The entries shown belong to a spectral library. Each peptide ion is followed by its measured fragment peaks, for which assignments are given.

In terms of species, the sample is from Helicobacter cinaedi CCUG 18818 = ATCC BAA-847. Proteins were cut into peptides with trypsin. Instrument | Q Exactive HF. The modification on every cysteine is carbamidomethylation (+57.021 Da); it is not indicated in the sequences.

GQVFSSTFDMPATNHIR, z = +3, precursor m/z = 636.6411
101.071: 23 immonium Q
104.053: 30 immonium M
120.081: 245 immonium F
129.066: 106
129.102: 35
136.076: 102
141.066: 56
152.034: 95
158.093: 26 a2
169.061: 323 b2-NH3
171.149: 32
175.119: 83 y1
183.113: 27
186.087: 685 b2
189.087: 30 int ST
207.113: 45 int FS-CO
216.099: 26 int TN
219.149: 100 int VF-CO
221.128: 40 int TF-CO
235.106: 59 int FS
240.098: 30
240.134: 45
247.144: 49 int VF
249.123: 29 int TF
258.108: 63
260.198: 23
263.103: 49 int FD
268.129: 22 b3-NH3
285.156: 130 b3
288.202: 42 y2
304.129: 35
318.145: 25
327.132: 21
346.140: 21 int TFD-H2O
364.151: 106 int TFD
377.185: 26
404.725: 118 y7²⁺
405.174: 35
425.262: 41 y3
451.181: 46 int STFD
470.248: 39 y8²⁺
485.308: 50
502.192: 31
503.291: 25
520.202: 30
538.209: 31
539.307: 46 y4
572.261: 51
617.387: 25
634.332: 23 int PATNHI
640.356: 78 y5
687.417: 30
688.422: 39
711.386: 104 y6
791.421: 73 y7-NH3
801.494: 22
808.443: 999 y7
939.483: 284 y8
1037.491: 30 y9-NH3
1054.510: 233 y9
1201.577: 133 y10
1302.622: 47 y11
1389.652: 27 y12
1476.680: 31 y13
Est. probability: 99%

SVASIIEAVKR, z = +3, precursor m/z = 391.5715
114.092: 91
115.087: 77
120.081: 77
129.102: 253
130.087: 34
131.082: 35 int AS-CO
143.082: 61
143.118: 560 int VA-CO
147.113: 59
149.023: 54
157.133: 106
159.077: 42 int AS
159.113: 999 a2
171.113: 172 int VA
173.129: 144 int SI-CO
175.119: 121 y1
185.128: 29
187.108: 146 b2
199.181: 142 int II-CO
201.124: 62 int SI
211.144: 26
213.806: 56
215.140: 31 int IE-CO
227.175: 44 int II
229.117: 40
235.108: 38
242.151: 39
242.186: 71
243.134: 25 int IE
245.077: 62
254.150: 194 int ASI-H2O
256.165: 67
272.161: 37 int ASI
275.208: 100
285.193: 25
286.188: 29 y2-NH3
303.215: 31 y2
303.999: 56
358.161: 135
358.223: 105 y6²⁺
373.227: 30
388.291: 60
402.281: 67 y3
414.769: 53 y7²⁺
458.289: 30 y8²⁺
471.244: 54
473.321: 223 y4
493.806: 34 y9²⁺
499.326: 25
504.263: 24
517.336: 55
584.344: 46 y5-H2O
602.362: 594 y5
615.338: 27
632.361: 180
698.426: 21 y6-NH3
715.446: 490 y6
745.444: 265
828.528: 86 y7
829.542: 30
858.527: 69
888.814: 21
915.555: 29 y8
929.552: 28
Est. probability: 99%